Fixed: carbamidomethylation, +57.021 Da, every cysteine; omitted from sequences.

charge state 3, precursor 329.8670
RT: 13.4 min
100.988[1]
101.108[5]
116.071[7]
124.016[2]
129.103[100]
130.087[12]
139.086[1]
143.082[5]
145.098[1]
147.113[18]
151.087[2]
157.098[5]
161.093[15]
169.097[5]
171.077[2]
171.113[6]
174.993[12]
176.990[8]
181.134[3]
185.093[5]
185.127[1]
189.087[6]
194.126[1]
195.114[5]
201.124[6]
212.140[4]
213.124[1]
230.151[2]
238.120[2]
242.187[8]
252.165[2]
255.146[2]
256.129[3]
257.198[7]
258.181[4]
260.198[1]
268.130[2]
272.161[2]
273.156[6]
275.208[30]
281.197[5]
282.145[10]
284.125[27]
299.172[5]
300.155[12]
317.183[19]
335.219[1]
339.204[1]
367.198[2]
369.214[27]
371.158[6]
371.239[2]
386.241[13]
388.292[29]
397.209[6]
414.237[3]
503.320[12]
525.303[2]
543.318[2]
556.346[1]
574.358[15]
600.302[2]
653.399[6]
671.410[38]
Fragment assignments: 147.113 [y1] | 275.208 [y2] | 388.292 [y3] | 503.320 [y4] | 252.165 [y4^2] | 574.358 [y5] | 671.410 [y6] | 230.151 [b2] | 317.183 [b3] | 414.237 [b4] | 600.302 [b6] | 129.103 [y1-18] | 130.087 [y1-17] | 257.198 [y2-18] | 258.181 [y2-17] | 556.346 [y5-18] | 653.399 [y6-18] | 212.140 [b2-18] | 213.124 [b2-17] | 299.172 [b3-18] | 300.155 [b3-17] | 397.209 [b4-17] | 101.108 [a1] | 386.241 [a4] | 157.098 [int SP-28] | 161.093 [int TS-28] | 169.097 [int PA] | 171.077 [int TS-18] | 185.093 [int SP] | 189.087 [int TS] | 238.120 [int SPA-18] | 242.187 [int IK] | 256.129 [int SPA] | 284.125 [int PAD] | 371.158 [int SPAD] | 525.303 [int PADIK]
Ranking:
1. KTSPADIKK, 99%
Modifications: none
Intensity explained: 78%
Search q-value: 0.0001
From protein: Alcohol dehydrogenase iron-type/glycerol dehydrogenase GldA domain-containing protein (HMPREF9195_01532, A0AA87TG55)
Measured neutral mass: 986.579 Da
Stretches of unproven order: K1-T2

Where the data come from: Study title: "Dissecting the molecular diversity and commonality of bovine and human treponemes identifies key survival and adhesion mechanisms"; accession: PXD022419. Sample conditions: organism: Treponema sp. T19; material: cell pellet. The proteins had been digested by trypsin. Acquired on Q Exactive.